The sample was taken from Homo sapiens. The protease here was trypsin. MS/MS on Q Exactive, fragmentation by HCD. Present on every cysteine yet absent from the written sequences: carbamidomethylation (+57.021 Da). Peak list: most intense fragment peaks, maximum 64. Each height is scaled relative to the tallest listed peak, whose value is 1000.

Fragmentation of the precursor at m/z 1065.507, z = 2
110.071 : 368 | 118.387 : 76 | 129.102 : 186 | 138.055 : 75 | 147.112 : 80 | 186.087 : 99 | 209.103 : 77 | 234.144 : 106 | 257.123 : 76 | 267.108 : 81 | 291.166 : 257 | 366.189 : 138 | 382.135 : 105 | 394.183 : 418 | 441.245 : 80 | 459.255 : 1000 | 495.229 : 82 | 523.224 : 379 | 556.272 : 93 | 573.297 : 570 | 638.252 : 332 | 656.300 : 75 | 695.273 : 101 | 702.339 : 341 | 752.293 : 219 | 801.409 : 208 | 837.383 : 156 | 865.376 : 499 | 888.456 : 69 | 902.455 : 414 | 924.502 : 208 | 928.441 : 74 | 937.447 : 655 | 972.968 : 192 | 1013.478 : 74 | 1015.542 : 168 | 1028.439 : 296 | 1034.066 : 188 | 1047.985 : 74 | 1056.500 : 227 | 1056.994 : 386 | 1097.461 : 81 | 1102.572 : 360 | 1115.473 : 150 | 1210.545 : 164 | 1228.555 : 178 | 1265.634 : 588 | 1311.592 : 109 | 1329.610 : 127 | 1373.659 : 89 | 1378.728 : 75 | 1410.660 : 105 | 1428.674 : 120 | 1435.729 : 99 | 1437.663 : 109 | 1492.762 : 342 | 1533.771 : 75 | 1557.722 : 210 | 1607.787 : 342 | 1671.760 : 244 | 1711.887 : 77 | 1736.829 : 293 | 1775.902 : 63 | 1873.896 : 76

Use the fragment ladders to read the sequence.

At charge 2+, a precursor m/z of 1065.507 gives a neutral mass of 2128.999 Da.

From a start of water plus a proton (19.018), the y ions read from the C-terminal end:
y1 147.112: +128.094 = K
y2 234.144: +87.032 = S
y3 291.166: +57.022 = G
y5 459.255: +168.089 = perhaps A + P (order unknown)
y6 573.297: +114.042 = N
y7 702.339: +129.042 = E
y8 801.409: +99.070 = V
y9 902.455: +101.046 = T
y10 1015.542: +113.087 = L/I
y11 1102.572: +87.030 = S
y12 1265.634: +163.062 = Y
y13 1378.728: +113.094 = L/I
y? 1492.762: +114.034 = possibly N, or G + G
y? 1607.787: +115.025 = D
y? 1736.829: +129.042 = E
y? 1873.896: +137.067 = H
What remains between the final y ion and the whole peptide (MH+)? 256.11 = possibly Q + Q

With a proton (1.007) as the starting point, the b ladder from the N-terminus reads:
b2 186.087: +185.080 = perhaps A + N, or G + Q (order unknown)
b3 257.123: +71.036 = A
b4 394.183: +137.060 = H
b5 523.224: +129.041 = E
b6 638.252: +115.028 = D
b7 695.273: +57.021 = G
b8 752.293: +57.020 = G
b9 865.376: +113.083 = L/I
b10 1028.439: +163.063 = Y
b11 1115.473: +87.034 = S
b12 1228.555: +113.082 = L/I
b13 1329.610: +101.055 = T
b14 1428.674: +99.064 = V
b15 1557.722: +129.048 = E
b16 1671.760: +114.038 = N

From these steps alone: (185.080 Da)AHEDGGLYSLTVEN(168.089 Da)GSK. L = Leu or Ile.

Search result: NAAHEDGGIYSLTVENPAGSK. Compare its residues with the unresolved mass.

185.080 = NA (calculated 185.080)
168.089 = PA (calculated 168.090)
The whole peptide comes to 2129.003 Da, against 2128.999 measured.

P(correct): 99%
Peak assignments:
147.112: y1+
234.144: y2+
291.166: y3+
459.255: y5+
573.297: y6+
702.339: y7+
801.409: y8+
902.455: y9+
1015.542: y10+
1102.572: y11+
1265.634: y12+
1378.728: y13+
1435.729: y14+
1492.762: y15+
1607.787: y16+
1736.829: y17+
1873.896: y18+
937.447: y18++
972.968: y19++
186.087: b2+
257.123: b3+
394.183: b4+
523.224: b5+
638.252: b6+
695.273: b7+
752.293: b8+
865.376: b9+
1028.439: b10+
1115.473: b11+
1228.555: b12+
1329.610: b13+
1428.674: b14+
1557.722: b15+
1671.760: b16+
129.102: y1-H2O+
441.245: y5-H2O+
556.272: y6-NH3+
928.441: y18-H2O++
1097.461: b11-H2O+
1210.545: b12-H2O+
1311.592: b13-H2O+
656.300: b13-H2O++
1410.660: b14-H2O+
366.189: a4+
495.229: a5+
837.383: a9+
1056.500: p-H2O++
1056.994: p-NH3++
209.103: internal AH
267.108: internal HE
382.135: internal HED
110.071: imm. H